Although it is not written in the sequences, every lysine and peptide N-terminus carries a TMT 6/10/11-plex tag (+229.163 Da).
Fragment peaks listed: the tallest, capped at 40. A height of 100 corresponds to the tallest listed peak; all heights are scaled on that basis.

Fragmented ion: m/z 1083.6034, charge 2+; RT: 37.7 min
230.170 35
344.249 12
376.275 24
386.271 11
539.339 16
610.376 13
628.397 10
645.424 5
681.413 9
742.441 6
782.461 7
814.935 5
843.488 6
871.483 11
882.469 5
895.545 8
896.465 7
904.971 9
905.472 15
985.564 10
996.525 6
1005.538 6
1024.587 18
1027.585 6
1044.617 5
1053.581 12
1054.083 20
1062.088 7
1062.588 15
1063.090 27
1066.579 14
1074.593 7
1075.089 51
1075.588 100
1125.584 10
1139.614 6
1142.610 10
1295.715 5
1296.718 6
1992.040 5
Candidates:
1. RLENERDELTAAYK (0.99)
PTMs: only the fixed ones; Formula: C88[13C]8H158N24[15N]2O30; Bonds covered: 12 of 13; Protein: Paramyosin, long form (Prm, P35415); Species: Drosophila melanogaster; Stretches of unproven order: L2-E3
Peak assignments: 230.170 -> cleaved tag | 376.275 -> y1+ | 386.271 -> b1+ | 539.339 -> y2+ | 610.376 -> y3+ | 628.397 -> b3+ | 681.413 -> y4+ | 742.441 -> b4+ | 782.461 -> y5+ | 843.488 -> a5+ | 871.483 -> b5+ | 895.545 -> y6+ | 1024.587 -> y7+ | 1027.585 -> b6+ | 1074.593 -> precursor-H2O++ | 1075.089 -> precursor-NH3++ | 1075.588 -> precursor-NH3++ isotope | 1125.584 -> b7-NH3+ | 1139.614 -> y8+ | 1142.610 -> b7+ | 1295.715 -> y9+ | 1296.718 -> y9+ isotope

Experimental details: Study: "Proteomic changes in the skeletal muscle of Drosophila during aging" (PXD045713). Sample organism: Drosophila melanogaster. Proteins were subjected to digestion with trypsin. Setup: Orbitrap Fusion, HCD.